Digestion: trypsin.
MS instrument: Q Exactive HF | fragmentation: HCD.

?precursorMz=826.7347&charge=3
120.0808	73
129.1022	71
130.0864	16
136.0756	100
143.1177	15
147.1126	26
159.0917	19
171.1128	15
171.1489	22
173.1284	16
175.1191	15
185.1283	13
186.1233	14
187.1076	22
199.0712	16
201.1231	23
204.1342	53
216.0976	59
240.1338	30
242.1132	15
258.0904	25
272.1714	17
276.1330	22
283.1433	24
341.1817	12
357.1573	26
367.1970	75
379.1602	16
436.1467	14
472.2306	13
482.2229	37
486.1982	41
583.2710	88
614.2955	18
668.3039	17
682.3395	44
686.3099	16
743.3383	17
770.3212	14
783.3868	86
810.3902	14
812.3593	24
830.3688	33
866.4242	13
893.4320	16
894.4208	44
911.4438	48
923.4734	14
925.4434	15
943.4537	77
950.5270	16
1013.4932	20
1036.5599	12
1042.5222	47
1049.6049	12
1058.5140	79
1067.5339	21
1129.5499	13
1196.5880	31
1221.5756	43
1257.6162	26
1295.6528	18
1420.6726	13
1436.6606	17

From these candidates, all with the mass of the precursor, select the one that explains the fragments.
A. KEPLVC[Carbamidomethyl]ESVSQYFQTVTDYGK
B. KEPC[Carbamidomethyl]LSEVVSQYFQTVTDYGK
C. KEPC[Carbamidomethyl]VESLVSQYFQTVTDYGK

C, that is, KEPC[Carbamidomethyl]VESLVSQYFQTVTDYGK.

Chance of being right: 99%
Peak labels: 120.0808 -> imm(F); 129.1022 -> y1-18; 130.0864 -> y1-17; 136.0756 -> imm(Y); 147.1126 -> y1; 173.1284 -> internal-SL-28; 186.1233 -> y2-18; 187.1076 -> y2-17; 201.1231 -> internal-SL; 204.1342 -> y2; 216.0976 -> internal-SQ; 240.1338 -> b2-18; 258.0904 -> internal-PC[Carbamidomethyl]; 276.1330 -> internal-FQ; 357.1573 -> internal-PC[Carbamidomethyl]V; 367.1970 -> y3; 379.1602 -> internal-SQY; 472.2306 -> b8(2+); 482.2229 -> y4; 486.1982 -> internal-EPC[Carbamidomethyl]V; 583.2710 -> y5; 614.2955 -> b5; 682.3395 -> y6; 743.3383 -> b6; 783.3868 -> y7; 812.3593 -> b7-18; 830.3688 -> b7; 893.4320 -> y8-18; 894.4208 -> y8-17; 911.4438 -> y8; 925.4434 -> b8-18; 943.4537 -> b8; 1042.5222 -> b9; 1058.5140 -> y9; 1129.5499 -> b10; 1221.5756 -> y10; 1257.6162 -> b11; 1420.6726 -> b12; 1436.6606 -> y12